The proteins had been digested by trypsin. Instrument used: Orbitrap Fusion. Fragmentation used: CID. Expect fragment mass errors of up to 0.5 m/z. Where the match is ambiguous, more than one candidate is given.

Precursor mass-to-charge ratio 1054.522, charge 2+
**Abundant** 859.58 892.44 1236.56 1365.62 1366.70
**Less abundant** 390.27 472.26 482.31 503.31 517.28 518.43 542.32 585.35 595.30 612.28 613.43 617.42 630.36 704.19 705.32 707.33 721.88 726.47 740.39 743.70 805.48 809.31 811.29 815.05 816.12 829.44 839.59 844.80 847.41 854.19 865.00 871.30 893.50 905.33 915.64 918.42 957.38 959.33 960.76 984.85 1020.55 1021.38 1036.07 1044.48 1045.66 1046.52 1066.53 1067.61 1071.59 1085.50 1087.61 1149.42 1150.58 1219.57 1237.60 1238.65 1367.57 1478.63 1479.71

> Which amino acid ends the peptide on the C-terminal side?
It is lysine (K).

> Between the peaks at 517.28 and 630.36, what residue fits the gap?
A residue mass of 113.08, that of leucine or isoleucine (L/I), matches the observed gap of 113.08.

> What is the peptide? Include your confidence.
TTSNLLLESEQSTSNLNEK
Probability: 0.99

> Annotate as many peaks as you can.
y3 at 390.27, y4 at 503.31, y5 at 617.42, y6 at 704.19, y7 at 805.48, y8 at 892.44, y9 at 1020.55, y10 at 1149.42, y11 at 1236.56, y12 at 1365.62, y13 at 1478.63, b5 at 517.28, b6 at 630.36, y11-NH3 at 1219.57, b6-H2O at 612.28, b7-NH3 at 726.47, b10-NH3 at 1071.59, precursor-H2O^2 at 1045.66, y8+i at 893.50, y9+i at 1021.38, y11+i at 1237.60, y12+i at 1366.70, y13+i at 1479.71

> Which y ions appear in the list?
y3, y4, y5, y6, y7, y8, y9, y10, y11, y12 and y13.

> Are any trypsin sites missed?
Count: 0.

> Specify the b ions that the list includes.
b5 and b6.

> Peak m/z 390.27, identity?
The ion at m/z 390.27 is y3, corresponding to the last 3 residues (NEK), charge 1+.